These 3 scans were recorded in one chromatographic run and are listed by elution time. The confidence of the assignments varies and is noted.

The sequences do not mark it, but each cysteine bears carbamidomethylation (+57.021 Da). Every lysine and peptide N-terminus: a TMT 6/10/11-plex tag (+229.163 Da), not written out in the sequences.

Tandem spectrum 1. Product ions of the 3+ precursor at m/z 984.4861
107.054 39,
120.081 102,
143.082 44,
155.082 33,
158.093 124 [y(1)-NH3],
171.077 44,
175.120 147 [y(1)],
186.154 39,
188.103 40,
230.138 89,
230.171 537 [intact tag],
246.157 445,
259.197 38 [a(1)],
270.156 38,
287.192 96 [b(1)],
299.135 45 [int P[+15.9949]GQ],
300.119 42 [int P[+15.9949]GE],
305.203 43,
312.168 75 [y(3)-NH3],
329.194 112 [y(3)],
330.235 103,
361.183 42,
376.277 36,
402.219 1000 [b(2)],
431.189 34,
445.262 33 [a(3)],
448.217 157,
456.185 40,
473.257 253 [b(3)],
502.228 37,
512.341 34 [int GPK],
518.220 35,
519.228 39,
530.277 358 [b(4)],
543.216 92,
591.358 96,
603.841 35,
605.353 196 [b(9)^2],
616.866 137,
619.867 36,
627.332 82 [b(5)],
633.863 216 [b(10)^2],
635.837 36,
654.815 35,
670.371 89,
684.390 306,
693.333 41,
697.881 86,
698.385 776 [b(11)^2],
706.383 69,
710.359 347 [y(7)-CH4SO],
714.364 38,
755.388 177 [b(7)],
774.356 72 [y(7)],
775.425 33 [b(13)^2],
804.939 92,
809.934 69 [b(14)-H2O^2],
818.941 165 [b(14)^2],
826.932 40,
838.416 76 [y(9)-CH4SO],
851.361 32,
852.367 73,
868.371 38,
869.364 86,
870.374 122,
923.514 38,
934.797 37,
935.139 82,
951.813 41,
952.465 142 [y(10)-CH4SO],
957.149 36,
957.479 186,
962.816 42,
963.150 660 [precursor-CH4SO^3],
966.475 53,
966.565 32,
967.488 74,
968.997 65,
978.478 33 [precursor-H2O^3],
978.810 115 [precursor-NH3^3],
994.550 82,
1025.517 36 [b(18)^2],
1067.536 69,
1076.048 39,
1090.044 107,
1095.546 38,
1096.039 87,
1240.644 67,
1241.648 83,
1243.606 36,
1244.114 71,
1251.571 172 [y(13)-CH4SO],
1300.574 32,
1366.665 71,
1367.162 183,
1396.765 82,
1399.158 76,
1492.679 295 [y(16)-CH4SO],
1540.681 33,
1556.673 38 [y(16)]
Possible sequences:
1. GDAGPAGPKGEPGSP[+15.9949]GENGAP[+15.9949]GQM[+15.9949]GPR [0.70]
2. other [0.30]

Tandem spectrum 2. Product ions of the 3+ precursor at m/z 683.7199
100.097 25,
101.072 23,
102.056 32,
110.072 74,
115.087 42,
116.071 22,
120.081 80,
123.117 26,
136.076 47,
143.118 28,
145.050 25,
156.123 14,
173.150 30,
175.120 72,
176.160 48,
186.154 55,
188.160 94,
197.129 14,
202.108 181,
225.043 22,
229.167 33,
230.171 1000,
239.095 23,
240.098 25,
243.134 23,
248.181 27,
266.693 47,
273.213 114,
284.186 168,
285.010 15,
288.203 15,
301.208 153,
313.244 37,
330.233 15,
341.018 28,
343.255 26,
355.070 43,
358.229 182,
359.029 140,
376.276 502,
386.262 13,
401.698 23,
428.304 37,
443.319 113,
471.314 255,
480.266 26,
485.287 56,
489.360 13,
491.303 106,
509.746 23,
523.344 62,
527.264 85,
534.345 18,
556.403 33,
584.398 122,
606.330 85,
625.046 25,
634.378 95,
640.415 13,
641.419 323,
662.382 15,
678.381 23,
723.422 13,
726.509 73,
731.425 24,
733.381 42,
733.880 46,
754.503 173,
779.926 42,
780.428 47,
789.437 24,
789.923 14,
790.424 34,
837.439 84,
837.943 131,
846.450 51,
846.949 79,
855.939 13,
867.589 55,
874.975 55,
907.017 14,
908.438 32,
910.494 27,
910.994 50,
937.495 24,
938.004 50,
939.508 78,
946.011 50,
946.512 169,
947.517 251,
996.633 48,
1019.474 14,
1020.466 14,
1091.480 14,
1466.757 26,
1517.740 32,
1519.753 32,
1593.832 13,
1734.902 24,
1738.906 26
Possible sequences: no confident match

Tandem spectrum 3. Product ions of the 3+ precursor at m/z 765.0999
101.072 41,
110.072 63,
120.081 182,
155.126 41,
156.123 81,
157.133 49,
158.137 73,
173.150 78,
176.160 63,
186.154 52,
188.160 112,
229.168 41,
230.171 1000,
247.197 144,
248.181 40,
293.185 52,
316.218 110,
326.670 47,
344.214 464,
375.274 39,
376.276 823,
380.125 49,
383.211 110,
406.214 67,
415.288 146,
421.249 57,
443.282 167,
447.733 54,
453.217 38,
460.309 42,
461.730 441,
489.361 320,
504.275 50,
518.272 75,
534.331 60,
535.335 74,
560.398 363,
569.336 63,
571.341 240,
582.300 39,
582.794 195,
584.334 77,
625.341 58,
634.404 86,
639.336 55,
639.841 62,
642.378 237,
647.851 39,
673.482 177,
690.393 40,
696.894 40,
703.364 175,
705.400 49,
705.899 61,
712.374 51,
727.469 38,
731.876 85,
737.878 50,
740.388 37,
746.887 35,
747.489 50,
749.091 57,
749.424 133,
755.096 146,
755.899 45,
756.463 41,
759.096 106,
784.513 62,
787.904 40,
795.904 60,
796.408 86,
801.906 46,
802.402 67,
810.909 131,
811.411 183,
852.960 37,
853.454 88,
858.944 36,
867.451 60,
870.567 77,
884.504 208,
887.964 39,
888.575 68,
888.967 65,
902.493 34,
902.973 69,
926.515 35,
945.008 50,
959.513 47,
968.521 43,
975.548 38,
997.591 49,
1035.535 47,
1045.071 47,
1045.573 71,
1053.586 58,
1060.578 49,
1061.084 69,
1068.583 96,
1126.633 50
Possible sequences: not identified

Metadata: The sample is from Mus musculus. Recorded for this sample: strain: C57BL/6 background; material: tibialis anterior muscle; health: mixed: healthy and Duchenne muscular dystrophy models; time: 16 weeks of age; multiplexed genotypes: wild type, mdx, mdx52 (3 mice each); fraction: IEF fraction 56. Proteins were cut into peptides with trypsin. The measurements used Q Exactive as the mass spectrometer and HCD for fragmentation.